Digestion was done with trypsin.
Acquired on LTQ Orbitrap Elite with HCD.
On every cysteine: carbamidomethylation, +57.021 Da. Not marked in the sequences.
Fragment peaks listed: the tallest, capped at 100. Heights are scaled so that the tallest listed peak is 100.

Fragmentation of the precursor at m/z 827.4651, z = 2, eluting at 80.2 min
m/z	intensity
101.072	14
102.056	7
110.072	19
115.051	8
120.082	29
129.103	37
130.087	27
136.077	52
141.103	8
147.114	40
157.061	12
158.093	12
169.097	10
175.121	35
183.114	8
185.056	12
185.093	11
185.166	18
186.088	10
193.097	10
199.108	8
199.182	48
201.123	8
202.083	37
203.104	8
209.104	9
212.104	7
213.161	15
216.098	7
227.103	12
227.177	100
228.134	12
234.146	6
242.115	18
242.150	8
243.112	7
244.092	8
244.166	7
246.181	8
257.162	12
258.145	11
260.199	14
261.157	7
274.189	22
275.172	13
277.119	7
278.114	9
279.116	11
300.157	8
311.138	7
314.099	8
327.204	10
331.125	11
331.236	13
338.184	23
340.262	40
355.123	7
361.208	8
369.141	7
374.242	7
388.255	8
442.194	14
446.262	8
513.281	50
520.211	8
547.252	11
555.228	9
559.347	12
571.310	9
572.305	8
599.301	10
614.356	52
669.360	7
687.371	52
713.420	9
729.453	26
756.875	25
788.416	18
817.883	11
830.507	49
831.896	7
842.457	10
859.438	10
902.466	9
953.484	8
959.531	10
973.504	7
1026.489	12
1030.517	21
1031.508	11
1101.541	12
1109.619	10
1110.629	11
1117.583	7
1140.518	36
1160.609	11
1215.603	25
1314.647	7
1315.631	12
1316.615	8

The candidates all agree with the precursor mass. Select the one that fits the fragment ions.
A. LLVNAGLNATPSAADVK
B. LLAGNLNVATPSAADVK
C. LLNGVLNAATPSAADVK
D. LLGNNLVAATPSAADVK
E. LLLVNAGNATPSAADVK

(E)
The counts of b and y ions that match are 9 for A, 7 for B, 7 for C, 7 for D and 13 for E.

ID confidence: 0.99
Fragment annotation: b2 (227.177), y7 (687.371), a2 (199.182), b3 (340.262), y1 (147.114), y1-H2O (129.103), y1-NH3 (130.087), y13 (1215.603), y11 (1030.517), y8 (788.416), internal-PSAAD (442.194), y12 (1101.541), y13-H2O(2+) (599.301), y9 (859.438), internal-LVN (327.204), y2 (246.181), y6-H2O (572.305), y3 (361.208), y7-H2O (669.360), y14 (1314.647), y10 (973.504), internal-NAG (243.112)